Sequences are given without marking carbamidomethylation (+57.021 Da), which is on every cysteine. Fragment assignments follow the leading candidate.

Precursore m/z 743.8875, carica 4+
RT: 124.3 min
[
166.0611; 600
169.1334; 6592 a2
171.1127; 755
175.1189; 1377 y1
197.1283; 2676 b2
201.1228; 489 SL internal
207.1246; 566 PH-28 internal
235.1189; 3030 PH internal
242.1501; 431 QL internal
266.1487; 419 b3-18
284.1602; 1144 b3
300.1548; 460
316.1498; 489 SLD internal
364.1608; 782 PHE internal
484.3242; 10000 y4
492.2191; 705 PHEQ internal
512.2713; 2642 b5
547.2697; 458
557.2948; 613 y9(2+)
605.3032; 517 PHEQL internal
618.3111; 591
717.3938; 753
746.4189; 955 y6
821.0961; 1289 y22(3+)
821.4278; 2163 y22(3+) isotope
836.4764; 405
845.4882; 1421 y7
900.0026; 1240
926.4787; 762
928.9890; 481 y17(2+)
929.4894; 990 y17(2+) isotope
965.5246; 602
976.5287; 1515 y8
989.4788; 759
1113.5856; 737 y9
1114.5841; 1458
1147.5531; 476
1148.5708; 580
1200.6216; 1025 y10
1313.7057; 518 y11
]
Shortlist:
* PVSLDPHEQLSGGTLQLSHMVFDPLVR	0.90
Modified residues: none
Theoretical neutral mass: 2971.5226 Da
Precursor mass error: -0.6 ppm
Backbone bonds with an ion: 12 of 26
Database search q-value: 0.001
From protein: Oligopeptide/dipeptide ABC transporter, periplasmic substrate-binding protein (SPO3774, Q5LLZ1)
Species: Ruegeria pomeroyi
Precursor neutral mass: 2971.521 Da
Cleavage: one end was not made by the enzyme
Order taken from the database: P1-V2, L4-D5, P6-L10, S11-Q16, F22-D23, P24-V26

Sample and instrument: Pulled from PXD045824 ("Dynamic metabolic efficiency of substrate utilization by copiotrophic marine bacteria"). The study covers Alteromonas macleodii and Ruegeria pomeroyi DSS-3. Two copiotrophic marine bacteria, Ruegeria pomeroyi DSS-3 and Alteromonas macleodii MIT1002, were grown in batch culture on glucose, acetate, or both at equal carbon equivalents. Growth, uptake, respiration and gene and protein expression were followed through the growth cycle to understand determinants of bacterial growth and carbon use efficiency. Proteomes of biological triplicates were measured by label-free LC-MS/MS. Conditions of this sample: strain: DSS-3; material: cells; medium: acetate. Enzymatic digestion was performed using trypsin. Analysis was carried out on Orbitrap Fusion.